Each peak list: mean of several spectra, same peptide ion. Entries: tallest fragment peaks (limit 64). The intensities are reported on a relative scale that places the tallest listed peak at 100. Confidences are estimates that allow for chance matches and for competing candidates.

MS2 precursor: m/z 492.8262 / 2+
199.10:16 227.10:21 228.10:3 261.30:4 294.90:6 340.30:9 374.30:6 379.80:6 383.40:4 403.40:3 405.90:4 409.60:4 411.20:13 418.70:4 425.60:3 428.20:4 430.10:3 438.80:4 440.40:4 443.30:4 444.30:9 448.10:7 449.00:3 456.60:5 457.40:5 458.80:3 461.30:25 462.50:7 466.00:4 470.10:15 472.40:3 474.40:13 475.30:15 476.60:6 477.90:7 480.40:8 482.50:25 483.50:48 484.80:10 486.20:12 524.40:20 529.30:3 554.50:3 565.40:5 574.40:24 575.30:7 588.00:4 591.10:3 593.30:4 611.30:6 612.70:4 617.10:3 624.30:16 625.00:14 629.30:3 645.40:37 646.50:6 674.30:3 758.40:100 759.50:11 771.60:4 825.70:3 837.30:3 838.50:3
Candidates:
* LLIALSLNK: very high
Elemental formula: C46H85N11O12 | Theoretical neutral mass: 983.6379 Da | Intensity explained: 58%
Identified fragments: {"199.10": "a2", "227.10": "b2", "261.30": "y2", "340.30": "b3", "374.30": "y3", "411.20": "b4", "443.30": "y4-H2O", "444.30": "y4-NH3", "461.30": "y4", "483.50": "precursor-H2O 2+", "484.80": "precursor-NH3 2+", "524.40": "b5", "574.40": "y5", "575.30": "y5 iso1", "645.40": "y6", "646.50": "y6 iso1", "758.40": "y7", "759.50": "y7 iso1", "838.50": "b8"}

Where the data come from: Sample origin: Schizosaccharomyces pombe. Fragmentation | CID. Expect fragment mass errors of up to 0.5 m/z.